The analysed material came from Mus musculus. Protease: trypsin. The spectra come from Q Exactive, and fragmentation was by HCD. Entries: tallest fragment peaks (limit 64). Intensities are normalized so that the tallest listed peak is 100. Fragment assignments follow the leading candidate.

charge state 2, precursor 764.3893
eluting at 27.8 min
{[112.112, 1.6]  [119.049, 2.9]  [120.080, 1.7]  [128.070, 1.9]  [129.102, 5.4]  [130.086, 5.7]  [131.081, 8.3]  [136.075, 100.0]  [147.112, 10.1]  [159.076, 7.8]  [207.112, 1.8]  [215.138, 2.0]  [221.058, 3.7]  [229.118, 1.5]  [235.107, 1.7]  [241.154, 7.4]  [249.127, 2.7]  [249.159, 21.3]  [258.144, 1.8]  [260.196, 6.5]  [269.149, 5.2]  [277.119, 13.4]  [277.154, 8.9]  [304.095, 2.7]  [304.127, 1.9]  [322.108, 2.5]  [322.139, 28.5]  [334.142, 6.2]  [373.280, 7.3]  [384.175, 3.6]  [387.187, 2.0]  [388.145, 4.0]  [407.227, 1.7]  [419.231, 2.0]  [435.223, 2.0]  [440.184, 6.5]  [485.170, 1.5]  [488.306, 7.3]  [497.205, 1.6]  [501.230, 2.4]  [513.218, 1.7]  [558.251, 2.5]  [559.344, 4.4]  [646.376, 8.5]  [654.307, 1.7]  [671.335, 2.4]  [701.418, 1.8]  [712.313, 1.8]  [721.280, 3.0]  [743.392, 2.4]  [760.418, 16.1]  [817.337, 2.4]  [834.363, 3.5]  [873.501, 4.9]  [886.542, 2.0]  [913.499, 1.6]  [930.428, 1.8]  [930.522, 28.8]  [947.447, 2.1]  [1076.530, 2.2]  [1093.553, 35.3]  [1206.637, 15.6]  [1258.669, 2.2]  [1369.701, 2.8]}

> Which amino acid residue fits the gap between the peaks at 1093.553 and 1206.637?
The spacing of 113.084 matches leucine or isoleucine (L/I), whose residue mass is 113.084.

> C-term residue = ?
Lysine [K].

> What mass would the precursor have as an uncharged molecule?
Using (m/z − 1.00728) × 2, the mass is 1526.764 Da.

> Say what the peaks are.
147.112 y1 +K | 260.196 y2 +L | 373.280 y3 +L | 488.306 y4 +D | 559.344 y5 +A | 646.376 y6 +S | 760.418 y7 +N | 873.501 y8 +L | 930.522 y9 +G | 1093.553 y10 +M(diox) | 1206.637 y11 +L | 1369.701 y12 +Y | 159.076 b2 +SA | 322.139 b3 +Y | 435.223 b4 +L | 129.102 y1-H2O | 130.086 y1-NH3 | 743.392 y7-NH3 | 913.499 y9-NH3 | 1076.530 y10-NH3 | 304.127 b3-H2O | 131.081 a2 | 407.227 a4 | 207.112 int(AY-CO) | 221.058 int(M(diox)G) | 229.118 int(DL) | 235.107 int(AY) | 249.127 int(LM(diox)-CO) | 249.159 int(YL-CO) | 277.119 int(LM(diox)) | 277.154 int(YL) | 334.142 int(LM(diox)G) | 387.187 int(SADL) | 388.145 int(NSAD) | 440.184 int(YLM(diox)) | 497.205 int(YLM(diox)G) | 136.075 imm(Y)

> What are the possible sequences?
SAYLM(diox)GLNSADLLK, strong, 90%

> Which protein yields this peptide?
Myosin-6 (Myh6, Q02566), residues 385 to 398 (not unique: other genes encoding it, 1).

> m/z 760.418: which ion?
m/z 760.418 is y7: the last 7 residues (NSADLLK), charge 1+.

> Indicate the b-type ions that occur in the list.
b2, b3 and b4.

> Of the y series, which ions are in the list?
y1, y2, y3, y4, y5, y6, y7, y8, y9, y10, y11 and y12.